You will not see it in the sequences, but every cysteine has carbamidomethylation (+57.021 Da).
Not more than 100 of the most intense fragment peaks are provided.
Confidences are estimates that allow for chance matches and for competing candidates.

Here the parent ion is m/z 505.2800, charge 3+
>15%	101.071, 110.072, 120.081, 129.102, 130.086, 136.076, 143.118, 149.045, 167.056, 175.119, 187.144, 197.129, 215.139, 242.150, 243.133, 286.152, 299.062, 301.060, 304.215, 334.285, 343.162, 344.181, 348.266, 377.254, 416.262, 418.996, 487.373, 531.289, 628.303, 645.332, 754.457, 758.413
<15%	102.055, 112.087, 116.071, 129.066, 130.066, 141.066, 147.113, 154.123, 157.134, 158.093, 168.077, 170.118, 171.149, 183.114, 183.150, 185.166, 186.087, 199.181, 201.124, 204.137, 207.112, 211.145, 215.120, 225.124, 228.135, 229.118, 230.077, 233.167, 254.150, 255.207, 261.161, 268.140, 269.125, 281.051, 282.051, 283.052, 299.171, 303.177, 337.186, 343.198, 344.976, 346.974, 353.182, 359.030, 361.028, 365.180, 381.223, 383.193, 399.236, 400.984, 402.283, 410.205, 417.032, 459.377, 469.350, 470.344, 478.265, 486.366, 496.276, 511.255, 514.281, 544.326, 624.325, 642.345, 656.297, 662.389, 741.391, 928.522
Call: TLELQ(+0.98)GLINDLQR, 60%; else TLELQGLINDLQR isolated at M+1, 35%
A deamidated peptide is hard to tell from a heavier isotope of the unmodified one.
Protein match: Desmoplakin (DSP, P15924)
Taxon: Homo sapiens
Observed mass: 1512.818 Da
Ion assignments (first sequence):
645.332: y5
187.144: a2
416.262: y3
175.119: y1
215.139: b2
758.413: y6
531.289: y4
628.303: y5-17
101.071: imm Q
286.152: y2-17
344.181: b3
197.129: b2-18
343.162: int IND
102.055: imm E
158.093: y1-17
303.177: y2
928.522: y8
741.391: y6-17
399.236: y3-17
112.087: imm R-17

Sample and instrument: The sample is from Homo sapiens. Proteolysis was carried out with trypsin. Peptides were fragmented with HCD.